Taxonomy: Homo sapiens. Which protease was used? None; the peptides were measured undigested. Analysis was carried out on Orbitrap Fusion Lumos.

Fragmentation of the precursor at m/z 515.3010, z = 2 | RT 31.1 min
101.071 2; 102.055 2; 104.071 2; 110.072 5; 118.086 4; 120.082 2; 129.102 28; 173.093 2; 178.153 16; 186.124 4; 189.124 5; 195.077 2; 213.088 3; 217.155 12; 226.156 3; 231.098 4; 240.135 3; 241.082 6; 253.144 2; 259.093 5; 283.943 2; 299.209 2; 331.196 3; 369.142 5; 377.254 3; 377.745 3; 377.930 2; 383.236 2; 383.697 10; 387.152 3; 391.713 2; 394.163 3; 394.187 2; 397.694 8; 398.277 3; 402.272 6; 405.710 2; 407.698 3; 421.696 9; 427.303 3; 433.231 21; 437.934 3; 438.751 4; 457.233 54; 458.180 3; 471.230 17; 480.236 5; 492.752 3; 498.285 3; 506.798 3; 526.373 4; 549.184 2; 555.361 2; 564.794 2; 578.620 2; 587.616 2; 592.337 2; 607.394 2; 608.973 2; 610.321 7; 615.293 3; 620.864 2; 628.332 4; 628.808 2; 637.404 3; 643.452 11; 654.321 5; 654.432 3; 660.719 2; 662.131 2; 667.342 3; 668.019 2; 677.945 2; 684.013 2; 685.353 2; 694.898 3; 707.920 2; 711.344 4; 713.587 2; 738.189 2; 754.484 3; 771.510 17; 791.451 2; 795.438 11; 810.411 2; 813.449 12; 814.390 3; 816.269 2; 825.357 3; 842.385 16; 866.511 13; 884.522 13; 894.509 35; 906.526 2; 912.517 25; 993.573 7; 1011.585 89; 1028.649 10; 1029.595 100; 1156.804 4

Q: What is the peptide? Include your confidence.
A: EEQKIGKVV, probability 0.99

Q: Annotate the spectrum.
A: 118.086 (y1) | 217.155 (y2) | 402.272 (y4) | 643.452 (y6) | 771.510 (y7) | 259.093 (b2) | 387.152 (b3) | 628.332 (b5) | 685.353 (b6) | 813.449 (b7) | 912.517 (b8) | 754.484 (y7-17) | 377.745 (y7-17^2) | 241.082 (b2-18) | 369.142 (b3-18) | 610.321 (b5-18) | 667.342 (b6-18) | 795.438 (b7-18) | 894.509 (b8-18) | 102.055 (a1) | 231.098 (a2) | 884.522 (a8) | 1029.595 (prec) | 299.209 (int(KIG)) | 398.277 (int(IGKV)) | 427.303 (int(KIGK)) | 101.071 (imm(Q))

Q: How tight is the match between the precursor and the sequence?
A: The expected m/z is 515.3006, making the error +0.8 ppm.

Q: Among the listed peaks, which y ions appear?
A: y1, y2, y4, y6 and y7.